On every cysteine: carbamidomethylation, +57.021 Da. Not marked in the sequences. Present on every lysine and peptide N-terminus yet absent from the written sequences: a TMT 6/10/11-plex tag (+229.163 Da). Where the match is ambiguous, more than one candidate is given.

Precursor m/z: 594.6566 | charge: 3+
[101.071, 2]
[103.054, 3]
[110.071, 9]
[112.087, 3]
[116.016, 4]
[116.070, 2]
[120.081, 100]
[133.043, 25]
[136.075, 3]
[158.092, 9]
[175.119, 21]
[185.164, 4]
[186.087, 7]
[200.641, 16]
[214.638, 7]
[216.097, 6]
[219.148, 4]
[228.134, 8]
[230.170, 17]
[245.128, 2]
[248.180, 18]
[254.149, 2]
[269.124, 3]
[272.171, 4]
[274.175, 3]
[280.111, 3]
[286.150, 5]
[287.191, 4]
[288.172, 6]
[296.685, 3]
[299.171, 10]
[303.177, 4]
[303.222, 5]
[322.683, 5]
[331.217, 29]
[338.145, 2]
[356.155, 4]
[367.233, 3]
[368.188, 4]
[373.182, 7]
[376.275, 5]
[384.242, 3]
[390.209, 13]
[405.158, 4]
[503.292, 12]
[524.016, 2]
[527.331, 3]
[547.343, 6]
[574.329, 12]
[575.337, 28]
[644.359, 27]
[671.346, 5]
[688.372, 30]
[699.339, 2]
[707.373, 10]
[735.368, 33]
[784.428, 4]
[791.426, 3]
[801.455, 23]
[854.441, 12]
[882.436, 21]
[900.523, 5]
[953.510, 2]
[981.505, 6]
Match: TPFCFVINALSQR (prob. 99%)
Bond coverage: 11 of 12
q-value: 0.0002
Species: Mus musculus
Measured neutral mass: 1780.948 Da
Order not shown by the fragments: P2-F3
Matched peaks: 101.071 [imm(Q)] | 112.087 [imm(R-NH3)] | 120.081 [imm(F)] | 133.043 [imm(C(cam))] | 158.092 [y1-NH3] | 175.119 [y1] | 186.087 [int. NA] | 216.097 [int. SQ] | 228.134 [int. IN] | 230.170 [intact tag] | 245.128 [int. PF] | 286.150 [y2-NH3] | 299.171 [int. INA] | 303.177 [y2] | 303.222 [a1] | 331.217 [b1] | 373.182 [y3-NH3] | 390.209 [y3] | 405.158 [int. PFC] | 503.292 [y4] | 547.343 [a3] | 574.329 [y5] | 575.337 [b3] | 671.346 [y6-NH3] | 688.372 [y6] | 707.373 [a4] | 735.368 [b4] | 784.428 [y7-NH3] | 801.455 [y7] | 854.441 [a5] | 882.436 [b5] | 900.523 [y8] | 953.510 [a6] | 981.505 [b6]

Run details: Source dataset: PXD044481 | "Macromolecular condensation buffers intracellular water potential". The material is from Mus musculus. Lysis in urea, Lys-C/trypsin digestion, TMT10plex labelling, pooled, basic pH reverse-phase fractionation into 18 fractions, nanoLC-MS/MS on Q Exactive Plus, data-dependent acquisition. Proteins were proteolysed with trypsin. Ions fragmented via HCD.